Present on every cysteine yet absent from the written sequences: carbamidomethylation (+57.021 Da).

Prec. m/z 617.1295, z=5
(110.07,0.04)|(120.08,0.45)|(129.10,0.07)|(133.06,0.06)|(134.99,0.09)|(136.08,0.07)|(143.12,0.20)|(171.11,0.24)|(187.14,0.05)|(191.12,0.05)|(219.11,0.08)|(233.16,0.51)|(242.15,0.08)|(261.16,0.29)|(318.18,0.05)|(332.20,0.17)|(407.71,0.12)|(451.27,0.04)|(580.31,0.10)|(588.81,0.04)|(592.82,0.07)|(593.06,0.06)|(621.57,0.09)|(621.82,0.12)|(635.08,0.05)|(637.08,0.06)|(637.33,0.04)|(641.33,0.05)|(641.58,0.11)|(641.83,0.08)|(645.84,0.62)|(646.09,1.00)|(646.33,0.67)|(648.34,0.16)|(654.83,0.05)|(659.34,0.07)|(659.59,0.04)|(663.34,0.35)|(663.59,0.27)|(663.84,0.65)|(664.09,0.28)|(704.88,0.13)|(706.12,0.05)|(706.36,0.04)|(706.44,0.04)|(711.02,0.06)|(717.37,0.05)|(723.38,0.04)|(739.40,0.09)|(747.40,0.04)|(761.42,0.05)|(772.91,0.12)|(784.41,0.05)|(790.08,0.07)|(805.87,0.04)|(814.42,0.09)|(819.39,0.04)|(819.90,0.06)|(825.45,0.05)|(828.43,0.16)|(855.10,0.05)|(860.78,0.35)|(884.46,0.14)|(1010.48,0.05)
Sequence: LFAVAPNQN(deam)LKEQGLRDIASTPHELYR
Reliability: unlikely, 25%
Close rivals: LFAVAPN(deam)QNLKEQGLRDIASTPHELYR (unlikely, 25%); LFAVAPNQ(deam)NLKEQGLRDIASTPHELYR (unlikely, 15%); LFAVAPNQNLKEQ(deam)GLRDIASTPHELYR (unlikely, 15%); another sequence or form (unlikely, 20%)
Positional isomers that this scan does not fully resolve.
Ion assignments for the first candidate: imm. H 110.07 | imm. F 120.08 | imm. Y 136.08 | a(2) 233.16 | internal AVA 242.15 | b(2) 261.16 | internal FAV 318.18 | b(3) 332.20 | y(6) 2+ 407.71 | y(3) 451.27 | y(4) 580.31 | y(5) 717.37 | y(6) 814.42 | y(21) 3+ 828.43 | y(22) 3+ 860.78 | y(23) 3+ 884.46

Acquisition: Sample source (organism): Homo sapiens. Experimental condition: run type: fraction series; material: ureter tissue; clinical group: healthy; extract: whole tissue protein extract, OFFGel isoelectric focusing prefractionation, tryptic digest; method: Q Exactive, 120 min reversed-phase gradient, DDA; fraction: OFFGel fraction 3. Proteolysis was carried out with trypsin. Precursor fragmentation: HCD.